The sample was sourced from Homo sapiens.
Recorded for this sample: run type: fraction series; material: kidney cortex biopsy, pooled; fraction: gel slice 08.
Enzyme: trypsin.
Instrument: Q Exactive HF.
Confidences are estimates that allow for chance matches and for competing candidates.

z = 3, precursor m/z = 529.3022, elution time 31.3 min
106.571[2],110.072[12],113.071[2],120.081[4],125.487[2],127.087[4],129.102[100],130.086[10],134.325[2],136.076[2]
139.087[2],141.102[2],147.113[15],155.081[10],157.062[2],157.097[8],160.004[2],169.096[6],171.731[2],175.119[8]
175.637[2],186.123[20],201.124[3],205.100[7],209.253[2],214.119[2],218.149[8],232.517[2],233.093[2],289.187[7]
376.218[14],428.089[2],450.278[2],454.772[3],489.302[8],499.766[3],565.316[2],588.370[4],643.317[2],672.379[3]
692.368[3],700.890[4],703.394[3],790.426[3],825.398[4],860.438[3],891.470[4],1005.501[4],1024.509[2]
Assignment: GKGPLKNTSDVISAAK, probability 0.99
Chemical formula: C68H120N20O23
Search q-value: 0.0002
Precursor neutral mass: 1584.885 Da
Order not shown by the fragments: G1-K2, P4-N7
Ions assigned:
106.571[2] "?",110.072[12] "?",113.071[2] "b3-H2O^2+",120.081[4] "?",125.487[2] "?",127.087[4] "?",129.102[100] "y1-H2O",130.086[10] "y1-NH3",134.325[2] "?",136.076[2] "?"
139.087[2] "?",141.102[2] "?",147.113[15] "y1",155.081[10] "?",157.062[2] "?",157.097[8] "?",160.004[2] "?",169.096[6] "b2-NH3",171.731[2] "?",175.119[8] "?"
175.637[2] "?",186.123[20] "b2",201.124[3] "y2-NH3",205.100[7] "?",209.253[2] "?",214.119[2] "?",218.149[8] "y2",232.517[2] "?",233.093[2] "?",289.187[7] "y3"
376.218[14] "y4",428.089[2] "?",450.278[2] "?",454.772[3] "?",489.302[8] "y5",499.766[3] "b10^2+",565.316[2] "?",588.370[4] "y6",643.317[2] "?",672.379[3] "y13^2+"
692.368[3] "?",700.890[4] "y14^2+",703.394[3] "y7",790.426[3] "y8",825.398[4] "?",860.438[3] "?",891.470[4] "y9",1005.501[4] "?",1024.509[2] "?"